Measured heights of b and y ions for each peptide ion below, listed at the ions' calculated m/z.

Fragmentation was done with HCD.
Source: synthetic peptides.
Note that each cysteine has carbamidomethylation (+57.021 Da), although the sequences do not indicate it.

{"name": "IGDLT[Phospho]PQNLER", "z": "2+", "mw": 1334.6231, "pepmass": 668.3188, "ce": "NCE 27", "productMz": [1222.546, 1165.525, 1050.498, 937.414, 919.392, 756.400, 611.777, 531.289, 525.753, 417.246, 399.224, 378.704, 304.162, 286.140, 175.119, 171.113], "rel_int": [110, 50, 60, 120, 40, 999, 90, 80, 40, 40, 40, 30, 50, 320, 70, 30], "assignment": ["y10", "y9", "y8", "y7", "b8", "y6", "y10++", "y4", "y8++", "y3", "b4", "y6++", "y2", "b3", "y1", "b2"]}

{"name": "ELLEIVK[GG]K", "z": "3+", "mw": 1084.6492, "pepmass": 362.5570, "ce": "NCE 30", "productMz": [843.530, 730.446, 601.403, 488.319, 485.261, 422.269, 389.251, 356.218, 301.205, 244.663, 243.134, 147.113], "rel_int": [10, 190, 470, 659, 50, 10, 959, 150, 40, 40, 999, 200], "assignment": ["y6", "y5", "y4", "y3", "b4", "y6++", "y2", "b3", "y4++", "y3++", "b2", "y1"]}

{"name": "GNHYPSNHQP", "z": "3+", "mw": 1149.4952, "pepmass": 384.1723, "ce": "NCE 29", "productMz": [907.381, 770.322, 679.316, 582.263, 518.223, 495.231, 472.194, 454.194, 381.188, 309.131, 285.127, 244.129, 172.072, 116.071], "rel_int": [30, 50, 40, 130, 30, 110, 539, 140, 80, 999, 30, 30, 30, 539], "assignment": ["b8", "b7", "y6", "y5", "b9++", "y4", "b4", "b8++", "y3", "b3", "b5++", "y2", "b2", "y1"]}